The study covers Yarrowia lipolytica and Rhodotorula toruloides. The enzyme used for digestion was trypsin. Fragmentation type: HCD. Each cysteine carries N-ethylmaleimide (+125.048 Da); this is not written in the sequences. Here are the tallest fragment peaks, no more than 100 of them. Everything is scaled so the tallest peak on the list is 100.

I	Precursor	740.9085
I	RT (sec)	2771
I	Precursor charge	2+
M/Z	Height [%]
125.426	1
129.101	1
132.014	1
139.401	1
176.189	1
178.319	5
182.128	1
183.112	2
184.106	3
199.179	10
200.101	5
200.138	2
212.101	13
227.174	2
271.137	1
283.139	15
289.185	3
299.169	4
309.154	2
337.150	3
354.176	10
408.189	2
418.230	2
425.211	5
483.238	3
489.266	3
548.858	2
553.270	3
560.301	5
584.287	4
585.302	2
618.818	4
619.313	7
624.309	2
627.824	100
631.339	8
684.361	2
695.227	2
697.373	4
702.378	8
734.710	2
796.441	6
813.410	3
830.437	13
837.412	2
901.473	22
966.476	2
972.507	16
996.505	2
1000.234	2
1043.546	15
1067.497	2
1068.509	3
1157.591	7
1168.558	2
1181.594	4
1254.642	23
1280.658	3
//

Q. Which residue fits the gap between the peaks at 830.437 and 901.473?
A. The two peaks differ by 71.036; this matches alanine (A), residue mass 71.037.

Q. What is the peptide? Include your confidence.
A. IIPNAAAQAAAAEAAK
Est. probability: 99%

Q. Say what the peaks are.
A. y(3) (289.19); y(4) (418.23); y(5) (489.27); y(6) (560.30); y(7) (631.34); y(8) (702.38); y(9) (830.44); y(10) (901.47); y(11) (972.51); y(12) (1043.55); y(13) (1157.59); y(14) (1254.64); y(14)^2 (627.82); y(15)^2 (684.36); b(2) (227.17); y(1)-H2O (129.10); y(2)-H2O (200.14); y(9)-NH3 (813.41); y(14)-H2O^2 (618.82); y(14)-NH3^2 (619.31); a(2) (199.18); internal-PN-CO (184.11); internal-AQ (200.10); internal-PN (212.10); internal-PNA (283.14); internal-PNAA (354.18); internal-PNAAA (425.21); internal-PNAAAQ (553.27)

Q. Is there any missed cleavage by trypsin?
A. No missed sites.